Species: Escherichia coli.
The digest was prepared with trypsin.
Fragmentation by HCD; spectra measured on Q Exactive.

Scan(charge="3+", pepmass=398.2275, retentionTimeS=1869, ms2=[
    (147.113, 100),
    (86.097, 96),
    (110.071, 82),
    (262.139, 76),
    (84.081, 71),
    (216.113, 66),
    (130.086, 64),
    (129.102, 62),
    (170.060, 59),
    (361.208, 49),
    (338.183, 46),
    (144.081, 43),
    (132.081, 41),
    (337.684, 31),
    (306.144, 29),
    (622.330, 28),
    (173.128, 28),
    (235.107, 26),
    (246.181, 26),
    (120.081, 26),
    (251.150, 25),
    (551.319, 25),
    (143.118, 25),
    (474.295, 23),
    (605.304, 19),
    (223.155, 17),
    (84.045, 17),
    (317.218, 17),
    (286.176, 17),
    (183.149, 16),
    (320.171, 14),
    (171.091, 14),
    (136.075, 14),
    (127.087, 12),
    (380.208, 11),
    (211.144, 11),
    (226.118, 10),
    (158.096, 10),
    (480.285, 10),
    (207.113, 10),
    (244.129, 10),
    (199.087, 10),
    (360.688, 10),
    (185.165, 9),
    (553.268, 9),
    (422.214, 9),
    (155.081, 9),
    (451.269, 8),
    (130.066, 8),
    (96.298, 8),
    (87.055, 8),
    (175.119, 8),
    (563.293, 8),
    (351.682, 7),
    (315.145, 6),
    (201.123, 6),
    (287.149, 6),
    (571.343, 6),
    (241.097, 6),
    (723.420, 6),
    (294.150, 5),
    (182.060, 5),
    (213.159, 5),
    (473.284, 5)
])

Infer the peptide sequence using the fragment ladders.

The neutral mass calculated from the precursor m/z 398.2275 and charge 3+ is 1191.661 Da.

From a start of water plus a proton (19.018), the y ions read from the C-terminal end:
y1 147.113: +128.095 = K
y2 262.139: +115.026 = D
y3 361.208: +99.069 = V
y4 474.295: +113.087 = L/I
y5 571.343: +97.048 = P
From the final y ion to the whole peptide (MH+): 621.32 = an unresolved gap

From the N-terminus, the b series, with one proton (1.007) as its origin:
b2 201.123: +200.116 = possibly L/I + S, or T + V
b3 338.183: +137.060 = H
b4 451.269: +113.086 = L/I
b6 622.330: +171.061 = possibly G + N

These singly charged ions give only part of the sequence: [200.116]HL[171.061]PLVDK. Any L could be I.

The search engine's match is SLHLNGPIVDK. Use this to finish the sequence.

Gap 200.116 -> SL (200.116)
Gap 171.061 -> NG (171.064)
Peptide mass: 1191.661 Da (calculated).

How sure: very strong, 99%
Labelled peaks: 147.113 is y_1; 262.139 is y_2; 361.208 is y_3; 474.295 is y_4; 571.343 is y_5; 286.176 is y_5 2+; 201.123 is b_2; 338.183 is b_3; 451.269 is b_4; 622.330 is b_6; 129.102 is y_1-H2O; 130.086 is y_1-NH3; 244.129 is y_2-H2O; 320.171 is b_3-H2O; 605.304 is b_6-NH3; 351.682 is b_7-NH3 2+; 173.128 is a_2; 127.087 is GP-CO internal; 155.081 is GP internal; 183.149 is PI-CO internal; 185.165 is IV-CO internal; 211.144 is PI internal; 213.159 is IV internal; 223.155 is LH-CO internal; 251.150 is LH internal; 422.214 is HLNG internal; 84.081 is immonium K-NH3; 86.097 is immonium L/I; 87.055 is immonium N; 110.071 is immonium H